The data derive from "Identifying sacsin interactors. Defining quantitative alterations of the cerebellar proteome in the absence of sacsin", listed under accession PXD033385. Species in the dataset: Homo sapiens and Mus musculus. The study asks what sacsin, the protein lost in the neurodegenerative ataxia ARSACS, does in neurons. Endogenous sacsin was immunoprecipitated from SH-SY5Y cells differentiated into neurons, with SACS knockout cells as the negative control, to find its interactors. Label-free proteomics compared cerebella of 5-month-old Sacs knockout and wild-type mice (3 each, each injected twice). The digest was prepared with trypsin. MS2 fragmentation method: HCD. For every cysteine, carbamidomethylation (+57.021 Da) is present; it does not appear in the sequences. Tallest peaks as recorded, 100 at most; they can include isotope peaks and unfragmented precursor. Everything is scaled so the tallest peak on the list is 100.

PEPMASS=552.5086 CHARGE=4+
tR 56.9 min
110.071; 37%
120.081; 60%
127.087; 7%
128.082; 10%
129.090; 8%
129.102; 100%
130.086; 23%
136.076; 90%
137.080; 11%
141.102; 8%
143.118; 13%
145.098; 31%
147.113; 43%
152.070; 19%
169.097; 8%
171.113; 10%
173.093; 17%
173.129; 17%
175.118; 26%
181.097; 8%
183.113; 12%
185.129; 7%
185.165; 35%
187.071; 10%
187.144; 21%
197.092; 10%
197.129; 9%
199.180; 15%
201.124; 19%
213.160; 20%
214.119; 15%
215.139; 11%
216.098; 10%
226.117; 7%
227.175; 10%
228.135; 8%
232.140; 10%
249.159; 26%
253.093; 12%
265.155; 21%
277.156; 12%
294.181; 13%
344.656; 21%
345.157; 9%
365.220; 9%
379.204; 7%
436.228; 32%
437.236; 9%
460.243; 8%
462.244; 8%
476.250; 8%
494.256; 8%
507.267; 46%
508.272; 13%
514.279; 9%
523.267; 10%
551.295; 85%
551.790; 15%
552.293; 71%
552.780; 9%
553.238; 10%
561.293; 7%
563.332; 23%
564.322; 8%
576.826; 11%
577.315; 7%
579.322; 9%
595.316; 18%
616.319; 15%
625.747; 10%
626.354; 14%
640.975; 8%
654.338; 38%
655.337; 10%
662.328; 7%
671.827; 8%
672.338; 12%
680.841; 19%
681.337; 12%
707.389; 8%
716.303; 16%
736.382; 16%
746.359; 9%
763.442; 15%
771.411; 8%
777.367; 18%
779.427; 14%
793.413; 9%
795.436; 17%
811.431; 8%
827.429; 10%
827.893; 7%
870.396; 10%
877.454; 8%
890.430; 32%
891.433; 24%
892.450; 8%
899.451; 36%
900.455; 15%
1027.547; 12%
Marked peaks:
y1 +K 147.113
y2 +F 294.181
y3 +A 365.220
y3^2 183.113
y4 +E 494.256
y6 +EL 736.382
y7 +Y 899.451
y8 +K 1027.547
y8^2 514.279
y10^2 +GF 616.319
y11^2 +E 680.841
y12^2 +M 746.359
y13^2 +Y 827.893
b2 +TA 173.093
b6 716.303
y1-H2O 129.102
y1-NH3 130.086
y2-NH3 277.156
y4-H2O 476.250
y11-H2O^2 671.827
y11-NH3^2 672.338
a2 145.098
immonium H 110.071
immonium F 120.081
immonium Y 136.076
immonium Y 13C 137.080
y11^2 13C 681.337
y7 13C 900.455
Assignment: TADHQYMEGFKYELEAFK
How sure: secure, 99%
Alternatives: none close
Intensity explained: 37%; Bond coverage: 12 of 17; From protein: Hsp90 co-chaperone Cdc37 (Cdc37, Q61081); Species: Mus musculus; Neutral mass: 2206.005 Da